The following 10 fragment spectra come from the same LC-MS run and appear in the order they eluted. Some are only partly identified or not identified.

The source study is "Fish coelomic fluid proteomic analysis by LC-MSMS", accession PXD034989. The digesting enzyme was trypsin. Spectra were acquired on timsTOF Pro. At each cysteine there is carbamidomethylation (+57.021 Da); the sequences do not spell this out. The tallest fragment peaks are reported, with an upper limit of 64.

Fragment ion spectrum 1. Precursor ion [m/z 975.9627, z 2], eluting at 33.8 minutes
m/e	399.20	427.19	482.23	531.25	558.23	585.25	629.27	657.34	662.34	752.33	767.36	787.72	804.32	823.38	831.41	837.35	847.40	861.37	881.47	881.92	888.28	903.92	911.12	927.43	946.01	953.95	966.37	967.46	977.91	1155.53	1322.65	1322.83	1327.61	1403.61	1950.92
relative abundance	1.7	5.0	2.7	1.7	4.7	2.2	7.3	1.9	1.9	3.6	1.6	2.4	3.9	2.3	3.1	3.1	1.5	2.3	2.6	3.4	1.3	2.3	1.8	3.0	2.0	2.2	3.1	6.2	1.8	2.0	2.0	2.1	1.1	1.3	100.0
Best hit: STTHMAPNTEGLYSVQSK 90%
Chemical formula: C82H131N23O30S
Monoisotopic mass: 1949.9153 Da
Error: -2.3 ppm
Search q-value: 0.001
What each peak is: a4 = 399.20, b4 = 427.19, b5 = 558.23, b6 = 629.27, y15++ = 831.41, y8 = 881.47, y16++ = 881.92, parent-NH3++ = 967.46, y12 = 1322.65, b13 = 1403.61, parent = 1950.92

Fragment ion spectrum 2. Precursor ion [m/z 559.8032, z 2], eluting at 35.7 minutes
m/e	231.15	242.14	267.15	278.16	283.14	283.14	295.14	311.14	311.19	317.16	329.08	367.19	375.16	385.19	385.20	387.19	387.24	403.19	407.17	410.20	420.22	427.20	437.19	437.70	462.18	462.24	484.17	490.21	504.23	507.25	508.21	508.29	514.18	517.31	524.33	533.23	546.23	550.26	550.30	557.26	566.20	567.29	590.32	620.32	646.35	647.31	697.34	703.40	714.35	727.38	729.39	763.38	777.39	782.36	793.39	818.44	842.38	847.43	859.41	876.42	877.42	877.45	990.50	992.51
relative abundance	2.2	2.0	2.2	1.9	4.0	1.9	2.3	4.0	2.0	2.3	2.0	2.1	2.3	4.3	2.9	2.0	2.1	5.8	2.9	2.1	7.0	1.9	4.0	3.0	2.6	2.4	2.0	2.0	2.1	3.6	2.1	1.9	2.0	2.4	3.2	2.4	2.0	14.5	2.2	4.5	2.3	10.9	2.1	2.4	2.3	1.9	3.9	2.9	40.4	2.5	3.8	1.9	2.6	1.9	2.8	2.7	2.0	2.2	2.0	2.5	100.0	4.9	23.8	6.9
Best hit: KIYFFSGTR 90%; or KLYFFSGTR 5%
The sequence fits with Ile and with Leu.
Chemical formula: C54H79N13O13
Monoisotopic mass: 1117.5920 Da
Error: -0.2 ppm
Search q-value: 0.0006
What each peak is for the first candidate: YF-CO internal = 283.14, FF internal = 295.14, YF internal = 311.14, b6-NH3++ = 385.20, b3-H2O = 387.24, y4-NH3 = 403.19, y4 = 420.22, y5-NH3 = 550.26, y5 = 567.29, y6-NH3 = 697.34, y6 = 714.35, y7-H2O = 859.41, y7 = 877.42, y8 = 990.50

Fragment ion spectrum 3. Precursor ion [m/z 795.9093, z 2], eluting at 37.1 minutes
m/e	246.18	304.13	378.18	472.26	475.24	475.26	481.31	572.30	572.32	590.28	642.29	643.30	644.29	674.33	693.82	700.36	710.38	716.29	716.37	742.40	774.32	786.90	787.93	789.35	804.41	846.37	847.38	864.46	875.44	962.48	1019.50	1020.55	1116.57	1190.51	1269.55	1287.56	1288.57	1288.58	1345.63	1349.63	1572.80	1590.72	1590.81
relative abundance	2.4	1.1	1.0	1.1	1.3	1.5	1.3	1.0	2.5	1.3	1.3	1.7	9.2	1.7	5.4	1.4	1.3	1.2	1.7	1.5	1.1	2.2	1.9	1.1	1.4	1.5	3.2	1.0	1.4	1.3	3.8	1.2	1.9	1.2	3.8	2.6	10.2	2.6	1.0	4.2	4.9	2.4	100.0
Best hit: KLGCIGSATLDGGDVK 90%
Chemical formula: C66H115N19O24S
Monoisotopic mass: 1589.8083 Da
Error: -2.7 ppm
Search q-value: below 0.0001
What each peak is: y2 = 246.18, y5 = 475.26, b5 = 572.32, y6 = 590.28, b7 = 716.37, parent-H2O++ = 786.90, y8 = 804.41, y9 = 875.44, y10 = 962.48, y11 = 1019.50, b11 = 1116.57, b14 = 1345.63, y14 = 1349.63, parent = 1590.81
Another precursor seems to contribute: GM[+15.9949]VPSEQGFYTCAK, 2+, precursor 795.85. Ions: b3 = 304.13, y5 = 642.29, y10 = 1190.51, y11 = 1287.56

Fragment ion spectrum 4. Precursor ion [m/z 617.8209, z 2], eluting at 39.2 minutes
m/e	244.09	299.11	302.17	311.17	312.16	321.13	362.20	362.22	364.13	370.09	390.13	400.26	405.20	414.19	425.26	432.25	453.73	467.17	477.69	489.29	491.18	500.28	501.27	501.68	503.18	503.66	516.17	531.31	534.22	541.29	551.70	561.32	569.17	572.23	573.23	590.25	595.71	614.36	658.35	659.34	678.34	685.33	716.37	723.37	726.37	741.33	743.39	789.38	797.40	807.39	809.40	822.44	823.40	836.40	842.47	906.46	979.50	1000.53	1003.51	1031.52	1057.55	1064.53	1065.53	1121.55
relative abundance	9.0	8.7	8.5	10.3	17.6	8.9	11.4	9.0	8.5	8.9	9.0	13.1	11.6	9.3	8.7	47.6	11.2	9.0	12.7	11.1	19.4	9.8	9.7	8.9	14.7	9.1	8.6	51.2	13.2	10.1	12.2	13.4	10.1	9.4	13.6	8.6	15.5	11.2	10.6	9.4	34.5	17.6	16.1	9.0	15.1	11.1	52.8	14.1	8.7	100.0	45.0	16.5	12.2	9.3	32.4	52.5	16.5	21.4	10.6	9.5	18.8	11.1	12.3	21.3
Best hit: LGGTVEM[+15.9949]VDIGK 50%; or LGGTVEM[+15.9949]VDLGK 50%
The sequence fits with Ile and with Leu.
What each peak is for the first candidate: b4-H2O = 311.17, y4 = 432.25, y8++ = 453.73, EM[+15.9949]VD internal = 491.18, y5 = 531.31, y6 = 678.34, y7-CH4SO = 743.39, y7-H2O = 789.38, y7 = 807.39, y8 = 906.46, y10-CH4SO = 1000.53, a10 = 1003.51, b10 = 1031.52, y11-CH4SO = 1057.55, y10 = 1064.53, y10 isotope = 1065.53, y11 = 1121.55

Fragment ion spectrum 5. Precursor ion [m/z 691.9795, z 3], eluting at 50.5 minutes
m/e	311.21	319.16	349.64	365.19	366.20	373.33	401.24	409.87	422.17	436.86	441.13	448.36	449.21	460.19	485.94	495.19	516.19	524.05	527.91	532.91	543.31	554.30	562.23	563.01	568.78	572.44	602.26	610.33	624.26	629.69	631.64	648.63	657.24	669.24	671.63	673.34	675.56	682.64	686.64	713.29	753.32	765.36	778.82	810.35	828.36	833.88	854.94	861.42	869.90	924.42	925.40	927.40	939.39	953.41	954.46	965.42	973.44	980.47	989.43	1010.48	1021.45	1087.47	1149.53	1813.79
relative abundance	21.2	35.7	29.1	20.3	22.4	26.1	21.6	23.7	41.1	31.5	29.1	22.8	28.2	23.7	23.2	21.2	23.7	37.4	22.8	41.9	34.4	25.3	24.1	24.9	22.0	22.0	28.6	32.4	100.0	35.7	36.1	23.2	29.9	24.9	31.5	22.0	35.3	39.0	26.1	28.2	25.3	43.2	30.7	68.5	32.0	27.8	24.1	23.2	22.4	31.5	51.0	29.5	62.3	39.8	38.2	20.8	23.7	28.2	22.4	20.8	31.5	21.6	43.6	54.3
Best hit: PAMCTHVQPIEWTTDCK 90%
Chemical formula: C88H136N24O28S3
Monoisotopic mass: 2072.9118 Da
Error: +2.3 ppm
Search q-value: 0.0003
What each peak is: b6++ = 349.64, HVQ internal = 365.19, y3 = 422.17, y5 = 624.26, y6 = 810.35, b8 = 925.40, y7 = 939.39, y15++ = 953.41, y9 = 1149.53

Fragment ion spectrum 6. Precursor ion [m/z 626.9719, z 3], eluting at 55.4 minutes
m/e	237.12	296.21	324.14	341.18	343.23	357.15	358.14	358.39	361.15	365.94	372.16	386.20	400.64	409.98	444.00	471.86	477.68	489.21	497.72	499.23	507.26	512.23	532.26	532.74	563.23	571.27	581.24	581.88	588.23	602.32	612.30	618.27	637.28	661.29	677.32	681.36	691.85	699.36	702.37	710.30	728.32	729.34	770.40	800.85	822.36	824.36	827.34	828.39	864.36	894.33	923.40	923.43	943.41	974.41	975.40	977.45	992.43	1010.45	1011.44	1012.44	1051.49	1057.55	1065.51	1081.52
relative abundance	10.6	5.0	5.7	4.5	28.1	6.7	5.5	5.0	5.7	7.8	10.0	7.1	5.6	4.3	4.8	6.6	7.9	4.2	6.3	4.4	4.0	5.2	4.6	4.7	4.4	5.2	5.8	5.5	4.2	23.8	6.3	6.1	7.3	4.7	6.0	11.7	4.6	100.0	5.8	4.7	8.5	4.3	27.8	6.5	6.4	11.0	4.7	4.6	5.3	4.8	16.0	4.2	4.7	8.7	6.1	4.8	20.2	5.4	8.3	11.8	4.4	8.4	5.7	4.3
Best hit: TYFSHWTSVAPGSDPVK 99%
Chemical formula: C87H123N21O26
Monoisotopic mass: 1877.8948 Da
Error: -0.5 ppm
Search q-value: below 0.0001
What each peak is: a2 = 237.12, HW internal = 324.14, y7-H2O++ = 341.18, y3 = 343.23, FSH internal = 372.16, b4 = 499.23, SHWT internal = 512.23, y6 = 602.32, b5-H2O = 618.27, y7-H2O = 681.36, y7 = 699.36, y8 = 770.40, b6 = 822.36, b7 = 923.40, b8-H2O = 992.43, b8 = 1010.45, y11 = 1057.55

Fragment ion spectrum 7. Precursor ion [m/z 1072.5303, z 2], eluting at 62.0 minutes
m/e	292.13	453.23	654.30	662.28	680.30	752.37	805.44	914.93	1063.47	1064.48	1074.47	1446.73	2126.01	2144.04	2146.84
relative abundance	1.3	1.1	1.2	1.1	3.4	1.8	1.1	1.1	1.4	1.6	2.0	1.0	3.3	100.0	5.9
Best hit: YGAATFSPEGASTVSVSSAGGLK 60%
What each peak is: b3 = 292.13, b7-H2O = 680.30, y9 = 805.44, y16 = 1446.73, parent = 2144.04

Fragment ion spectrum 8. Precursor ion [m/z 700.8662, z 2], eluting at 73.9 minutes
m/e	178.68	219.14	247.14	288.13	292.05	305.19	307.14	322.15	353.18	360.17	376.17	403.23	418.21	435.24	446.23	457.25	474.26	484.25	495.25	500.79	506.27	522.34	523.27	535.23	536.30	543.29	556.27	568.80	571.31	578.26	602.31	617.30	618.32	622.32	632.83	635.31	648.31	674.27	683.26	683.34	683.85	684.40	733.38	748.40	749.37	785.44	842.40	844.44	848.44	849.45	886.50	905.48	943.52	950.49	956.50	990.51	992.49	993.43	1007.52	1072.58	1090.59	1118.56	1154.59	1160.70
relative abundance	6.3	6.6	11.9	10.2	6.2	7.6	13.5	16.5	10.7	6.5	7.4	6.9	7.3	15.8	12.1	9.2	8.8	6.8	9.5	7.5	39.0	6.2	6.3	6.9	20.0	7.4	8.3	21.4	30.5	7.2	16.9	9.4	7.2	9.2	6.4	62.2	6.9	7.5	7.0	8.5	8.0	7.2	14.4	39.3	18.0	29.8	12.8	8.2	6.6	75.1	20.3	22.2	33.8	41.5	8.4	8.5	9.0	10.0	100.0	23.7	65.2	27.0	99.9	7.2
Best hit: FVFGTTLEAIM[+15.9949]R 99%
Chemical formula: C64H101N15O18S
Monoisotopic mass: 1399.7170 Da
Error: +0.6 ppm
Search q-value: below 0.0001
What each peak is: b2 = 247.14, y2 = 322.15, y3-NH3 = 418.21, y3 = 435.24, y9-H2O++ = 495.25, y4 = 506.27, y10-H2O++ = 568.80, y5-CH4SO = 571.31, y5-H2O = 617.30, y11-H2O++ = 618.32, y5 = 635.31, y6-CH4SO = 684.40, y6 = 748.40, y7-CH4SO = 785.44, y7 = 849.45, y8-CH4SO = 886.50, y9-CH4SO = 943.52, y8 = 950.49, y9 = 1007.52, y10-CH4SO = 1090.59, y10 = 1154.59

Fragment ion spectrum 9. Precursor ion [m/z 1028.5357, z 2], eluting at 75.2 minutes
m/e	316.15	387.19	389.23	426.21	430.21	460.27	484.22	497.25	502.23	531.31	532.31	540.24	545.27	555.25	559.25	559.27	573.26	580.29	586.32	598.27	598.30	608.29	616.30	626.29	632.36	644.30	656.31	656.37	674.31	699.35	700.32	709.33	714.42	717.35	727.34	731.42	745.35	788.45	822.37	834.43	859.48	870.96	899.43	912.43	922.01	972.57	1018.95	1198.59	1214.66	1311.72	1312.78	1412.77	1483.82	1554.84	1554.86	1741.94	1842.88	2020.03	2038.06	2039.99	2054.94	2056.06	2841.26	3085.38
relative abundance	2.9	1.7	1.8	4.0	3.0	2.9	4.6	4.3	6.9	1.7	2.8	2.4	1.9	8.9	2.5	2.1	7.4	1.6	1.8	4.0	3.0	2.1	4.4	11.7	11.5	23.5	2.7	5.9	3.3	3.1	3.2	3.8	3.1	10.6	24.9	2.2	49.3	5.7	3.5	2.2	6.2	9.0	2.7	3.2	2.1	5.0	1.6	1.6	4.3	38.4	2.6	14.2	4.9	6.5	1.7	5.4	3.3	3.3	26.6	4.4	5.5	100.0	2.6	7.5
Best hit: ESVWAATPGGQLAGVTAAEIK 99%
Chemical formula: C91H146N24O30
Monoisotopic mass: 2055.0637 Da
Error: -3.3 ppm
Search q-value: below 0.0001
What each peak is: b3 = 316.15, y3 = 389.23, WAAT internal = 430.21, y4 = 460.27, b4-H2O = 484.22, b4 = 502.23, y5 = 531.31, a5 = 545.27, b5-H2O = 555.25, b5 = 573.26, a6 = 616.30, b6-H2O = 626.29, y6 = 632.36, b6 = 644.30, y14++ = 656.37, a7 = 717.35, b7-H2O = 727.34, y7 = 731.42, b7 = 745.35, y8 = 788.45, y9 = 859.48, y18++ = 870.96, b9 = 899.43, y10 = 972.57, y13 = 1214.66, y14 = 1311.72, y15 = 1412.77, y16 = 1483.82, y17 = 1554.84, parent = 2056.06

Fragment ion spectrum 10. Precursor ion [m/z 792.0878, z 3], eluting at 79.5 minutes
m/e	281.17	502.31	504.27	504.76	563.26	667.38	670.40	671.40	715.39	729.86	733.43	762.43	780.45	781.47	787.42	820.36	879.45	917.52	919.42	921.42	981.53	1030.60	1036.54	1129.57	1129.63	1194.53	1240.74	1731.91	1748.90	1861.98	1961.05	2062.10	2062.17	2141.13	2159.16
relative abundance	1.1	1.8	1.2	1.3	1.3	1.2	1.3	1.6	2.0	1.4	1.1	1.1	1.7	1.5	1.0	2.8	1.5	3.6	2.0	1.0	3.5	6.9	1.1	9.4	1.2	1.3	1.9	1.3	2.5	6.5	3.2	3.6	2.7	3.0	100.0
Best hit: SQPTVLQQIHLPIVEQDICR 90%
Chemical formula: C103H172N30O32S
Monoisotopic mass: 2373.2475 Da
Error: -2.5 ppm
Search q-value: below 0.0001
What each peak is: y4 = 563.26, y6 = 820.36, y7 = 919.42, y9 = 1129.57, y14-NH3 = 1731.91, y14 = 1748.90, y15 = 1861.98, y16 = 1961.05, y17 = 2062.10, y18-H2O = 2141.13, y18 = 2159.16